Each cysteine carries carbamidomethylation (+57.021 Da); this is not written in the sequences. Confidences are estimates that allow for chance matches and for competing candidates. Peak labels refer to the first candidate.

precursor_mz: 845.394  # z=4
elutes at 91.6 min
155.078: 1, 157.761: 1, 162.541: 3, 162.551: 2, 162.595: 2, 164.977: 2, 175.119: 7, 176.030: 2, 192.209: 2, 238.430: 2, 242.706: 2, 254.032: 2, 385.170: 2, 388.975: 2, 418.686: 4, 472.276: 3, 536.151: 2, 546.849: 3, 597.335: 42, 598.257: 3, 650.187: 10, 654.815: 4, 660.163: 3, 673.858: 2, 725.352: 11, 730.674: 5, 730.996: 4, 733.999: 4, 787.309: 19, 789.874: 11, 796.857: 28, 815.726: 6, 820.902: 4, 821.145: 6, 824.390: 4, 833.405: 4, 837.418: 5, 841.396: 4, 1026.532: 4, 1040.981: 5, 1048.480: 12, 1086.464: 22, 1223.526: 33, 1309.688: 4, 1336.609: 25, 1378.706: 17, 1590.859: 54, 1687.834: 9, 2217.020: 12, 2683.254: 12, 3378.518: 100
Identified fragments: 175.119 is y1+, 597.335 is y5+, 1048.480 is y9+, 1086.464 is b10+, 1223.526 is b11+, 1336.609 is b12+, 725.352 is b13++, 789.874 is b14++, 1040.981 is b20++, 837.418 is y8-H3PO4+, 824.390 is b15-H2O++, 820.902 is prec-H3PO4++++, 821.145 is prec-H3PO4++++ M+1
Best match: REEAEGDLGEHLIESPGSSSHLLGNS[Phospho]PPLDR [strong, 90%]
Molecular formula: C138H221N42O55P
Share of listed intensity explained: 35%
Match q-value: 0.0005
Protein match: Rabenosyn-5-like (LOC113107878, A0A6P6PZ72)
Protein positions: 551-581
Precursor neutral mass: 3377.547 Da
Order not fixed by the main ion series: R1-E10, S15-S20, H21-L22, L23-S26, P27-D30

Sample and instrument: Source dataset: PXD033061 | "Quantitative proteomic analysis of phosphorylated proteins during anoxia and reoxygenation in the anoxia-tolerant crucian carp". The sample was obtained from Carassius carassius. Recorded for this sample: material: brain; extract: phosphopeptides (TiO2 enrichment). Peptides were produced with trypsin as the protease. Mass spectrometer used: Q Exactive.